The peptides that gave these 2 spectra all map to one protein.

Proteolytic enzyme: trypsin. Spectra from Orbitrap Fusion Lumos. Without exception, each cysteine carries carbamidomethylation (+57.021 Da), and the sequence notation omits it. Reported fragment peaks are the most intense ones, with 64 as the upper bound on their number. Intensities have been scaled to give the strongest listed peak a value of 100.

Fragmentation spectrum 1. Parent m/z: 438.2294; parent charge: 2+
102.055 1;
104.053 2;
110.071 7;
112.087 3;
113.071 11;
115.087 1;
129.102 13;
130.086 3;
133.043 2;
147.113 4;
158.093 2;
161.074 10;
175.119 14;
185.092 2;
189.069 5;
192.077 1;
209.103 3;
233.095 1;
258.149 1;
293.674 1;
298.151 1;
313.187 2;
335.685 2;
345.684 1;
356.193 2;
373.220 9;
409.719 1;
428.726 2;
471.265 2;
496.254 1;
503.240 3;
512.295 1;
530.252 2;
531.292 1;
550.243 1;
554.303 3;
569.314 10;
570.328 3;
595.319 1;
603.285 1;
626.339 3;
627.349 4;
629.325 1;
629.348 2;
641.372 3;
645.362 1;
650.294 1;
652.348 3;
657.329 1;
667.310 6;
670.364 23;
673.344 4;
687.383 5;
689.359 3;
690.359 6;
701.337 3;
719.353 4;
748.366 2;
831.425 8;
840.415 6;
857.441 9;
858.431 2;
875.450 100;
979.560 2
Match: GMTGRPTR (99%)
Ion assignments: 875.45 = precursor | 670.36 = y6-NH3 | 175.12 = y1 | 161.07 = a2 | 569.31 = y5-NH3 | 373.22 = y3 | 189.07 = b2 | 687.38 = y6 | 673.34 = a7 | 112.09 = R-NH3 immonium | 503.24 = b5 | 701.34 = b7 | 356.19 = y3-NH3 | 158.09 = y1-NH3 | 335.69 = y6-NH3++ | 104.05 = M immonium | 409.72 = y7++ | 512.30 = y4-NH3 | 293.67 = y5++

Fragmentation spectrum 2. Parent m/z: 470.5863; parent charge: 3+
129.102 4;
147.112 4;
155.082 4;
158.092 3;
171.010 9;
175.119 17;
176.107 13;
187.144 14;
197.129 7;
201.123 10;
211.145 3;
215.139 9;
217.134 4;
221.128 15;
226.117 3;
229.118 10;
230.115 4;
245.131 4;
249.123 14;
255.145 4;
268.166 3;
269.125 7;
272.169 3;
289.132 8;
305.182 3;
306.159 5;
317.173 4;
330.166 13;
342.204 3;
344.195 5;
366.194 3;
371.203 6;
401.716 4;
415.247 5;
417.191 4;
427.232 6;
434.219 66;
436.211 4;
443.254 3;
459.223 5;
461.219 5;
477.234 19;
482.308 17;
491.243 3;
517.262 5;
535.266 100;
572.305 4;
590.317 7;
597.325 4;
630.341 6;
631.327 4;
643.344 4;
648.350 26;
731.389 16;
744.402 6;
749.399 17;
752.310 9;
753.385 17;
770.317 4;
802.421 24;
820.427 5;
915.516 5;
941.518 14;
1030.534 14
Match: FTLDIATLTGAMR (99%)
Ion assignments: 535.27 = y5 | 434.22 = y4 | 648.35 = y6 | 802.42 = y8-H2O | 477.23 = b4 | 175.12 = y1 | 749.40 = y7 | 731.39 = y7-H2O | 221.13 = a2 | 1030.53 = y10-H2O | 187.14 = int TL-CO | 249.12 = b2 | 330.17 = int TLD | 229.12 = int LD | 201.12 = int LD-CO | 215.14 = int TL | 289.13 = y2-NH3 | 590.32 = b5 | 197.13 = int TL-H2O | 630.34 = y6-H2O | 820.43 = y8 | 344.20 = b3-H2O | 459.22 = b4-H2O | 306.16 = y2 | 631.33 = y6-NH3 | 230.12 = int TGA | 572.31 = b5-H2O | 643.34 = b6-H2O | 401.72 = y8-H2O++ | 417.19 = y4-NH3 | 366.19 = y7-H2O++ | 342.20 = int LDI | 158.09 = y1-NH3

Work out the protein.
Cytosol aminopeptidase (g.16878, A0A1B6FFC7, Cuerna arida).

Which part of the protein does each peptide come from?
FTLDIATLTGAMR (396-408), GMTGRPTR (508-515).

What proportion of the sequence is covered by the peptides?
21 of 527 amino acid residues (4%).